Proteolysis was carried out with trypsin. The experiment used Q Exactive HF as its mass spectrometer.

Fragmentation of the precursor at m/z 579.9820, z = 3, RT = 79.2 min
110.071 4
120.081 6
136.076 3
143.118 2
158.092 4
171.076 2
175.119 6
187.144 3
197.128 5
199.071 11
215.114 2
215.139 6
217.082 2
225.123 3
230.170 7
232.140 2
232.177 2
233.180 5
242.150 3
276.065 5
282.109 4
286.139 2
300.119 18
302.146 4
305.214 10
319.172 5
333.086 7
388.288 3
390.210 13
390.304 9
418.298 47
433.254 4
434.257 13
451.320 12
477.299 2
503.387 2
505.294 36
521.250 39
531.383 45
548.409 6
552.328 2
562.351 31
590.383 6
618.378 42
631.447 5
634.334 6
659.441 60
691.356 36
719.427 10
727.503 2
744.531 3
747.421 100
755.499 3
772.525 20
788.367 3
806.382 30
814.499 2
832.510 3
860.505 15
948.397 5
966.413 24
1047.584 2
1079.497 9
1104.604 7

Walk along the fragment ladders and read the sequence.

The precursor has m/z 579.9820 and charge 3+, which gives a neutral mass of 1736.924 Da.

The y-ion series, read from the C-terminus, with a start of 19.018 (water plus a proton):
y1 175.119: +156.101 = R
y2 232.140: +57.021 = G
y3 319.172: +87.032 = S
y4 390.210: +71.038 = A
y5 521.250: +131.040 = M
y6 634.334: +113.084 = L/I
y7 691.356: +57.022 = G
y8 806.382: +115.026 = D
y9 966.413: +160.031 = C(+57.02)
y10 1079.497: +113.084 = L/I
Gap between the last y ion and the whole peptide (MH+): 658.43 = an unassigned stretch

Reading from the N-terminal end, the b series starts at a proton (1.007):
b1 418.298: +417.291 = L/I with the terminal +304.21
b2 531.383: +113.085 = L/I
b3 659.441: +128.058 = Q
b4 772.525: +113.084 = L/I
b6 1047.584: +275.059 = perhaps C(+57.02) + D (order unknown)
b7 1104.604: +57.020 = G

Assigned peptide (tmtpro)-IIQLC(cam)DGIMASGR, theoretical mass 1736.924 Da. Note that the steps do not separate L from I.

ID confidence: firm
Interpreted peaks: 175.119: y1+ | 232.140: y2+ | 319.172: y3+ | 390.210: y4+ | 521.250: y5+ | 634.334: y6+ | 691.356: y7+ | 806.382: y8+ | 966.413: y9+ | 1079.497: y10+ | 418.298: b1+ | 531.383: b2+ | 659.441: b3+ | 772.525: b4+ | 1047.584: b6+ | 1104.604: b7+ | 158.092: y1-NH3+ | 215.114: y2-NH3+ | 302.146: y3-NH3+ | 788.367: y8-H2O+ | 948.397: y9-H2O+ | 755.499: b4-NH3+ | 390.304: a1+ | 503.387: a2+ | 631.447: a3+ | 744.531: a4+ | 242.150: internal IQ | 276.065: internal C(cam)D | 286.139: internal DGI | 333.086: internal C(cam)DG | 305.214: intact tag